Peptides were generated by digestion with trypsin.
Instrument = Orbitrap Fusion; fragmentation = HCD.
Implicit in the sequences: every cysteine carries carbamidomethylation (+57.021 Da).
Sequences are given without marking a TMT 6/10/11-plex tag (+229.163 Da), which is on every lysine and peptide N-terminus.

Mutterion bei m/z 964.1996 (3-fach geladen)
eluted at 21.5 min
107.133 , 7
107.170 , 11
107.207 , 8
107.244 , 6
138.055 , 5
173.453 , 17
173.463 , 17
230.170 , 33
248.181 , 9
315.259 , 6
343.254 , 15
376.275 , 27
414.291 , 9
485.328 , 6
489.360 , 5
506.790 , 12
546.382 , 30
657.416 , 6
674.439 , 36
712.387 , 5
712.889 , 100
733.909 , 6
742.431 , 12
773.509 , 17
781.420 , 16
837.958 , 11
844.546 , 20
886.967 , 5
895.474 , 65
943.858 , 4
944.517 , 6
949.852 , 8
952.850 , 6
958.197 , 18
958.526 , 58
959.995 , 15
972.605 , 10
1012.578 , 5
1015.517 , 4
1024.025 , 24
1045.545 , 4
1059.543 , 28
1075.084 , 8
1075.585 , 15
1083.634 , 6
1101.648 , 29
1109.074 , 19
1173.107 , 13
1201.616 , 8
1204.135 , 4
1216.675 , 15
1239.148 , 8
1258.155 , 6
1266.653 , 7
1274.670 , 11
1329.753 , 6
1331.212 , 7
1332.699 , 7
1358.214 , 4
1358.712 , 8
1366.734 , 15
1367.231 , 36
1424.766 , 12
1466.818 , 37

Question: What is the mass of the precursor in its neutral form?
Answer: With 1.00728 as the proton mass, (m/z − 1.00728) × 3 = 2889.577 Da.

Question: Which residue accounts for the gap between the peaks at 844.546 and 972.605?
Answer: Measured gap 128.059 versus residue mass 128.059: a match to glutamine (Q).

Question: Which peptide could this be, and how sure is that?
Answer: LAAQENRPVTDHLDEQAVQGLK
Probability: 0.99

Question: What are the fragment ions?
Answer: 712.889 [b11++], 895.474 [b14++], 958.526 [parent-NH3+++], 1466.818 [y11+], 674.439 [y4+], 230.170 [intact tag], 546.382 [y3+], 1101.648 [y8+], 1059.543 [b17++], 376.275 [y1+], 1024.025 [b16++], 844.546 [y6+], 1109.074 [b18++], 958.197 [parent-H2O+++], 773.509 [y5+], 781.420 [b12++], 959.995 [b15++], 1075.585 [y17++ isotope], 1216.675 [y9+], 343.254 [b1+], 1173.107 [b19++], 506.790 [b7++], 1424.766 [b11+], 742.431 [b5+], 1274.670 [y21++], 837.958 [b13++], 972.605 [y7+], 414.291 [b2+], 1239.148 [y20++], 1201.616 [b20++], 1075.084 [y17++], 485.328 [b3+], 733.909 [y11++], 315.259 [a1+], 1329.753 [y10+], 657.416 [y4-NH3+], 1258.155 [b21++], 1083.634 [y8-H2O+], 489.360 [y2+], 886.967 [b14-NH3++], 1012.578 [b7+], 1015.517 [b16-NH3++]

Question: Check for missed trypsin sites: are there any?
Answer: There are none.

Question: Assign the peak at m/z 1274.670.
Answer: At m/z 1274.670 the ion is y21++, which denotes the last 21 residues (AAQENRPVTDHLDEQAVQGLK), charge 2+.

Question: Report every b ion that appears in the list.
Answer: b1, b2, b3, b5, b7, b11, b12, b13, b14, b15, b16, b17, b18, b19, b20 and b21.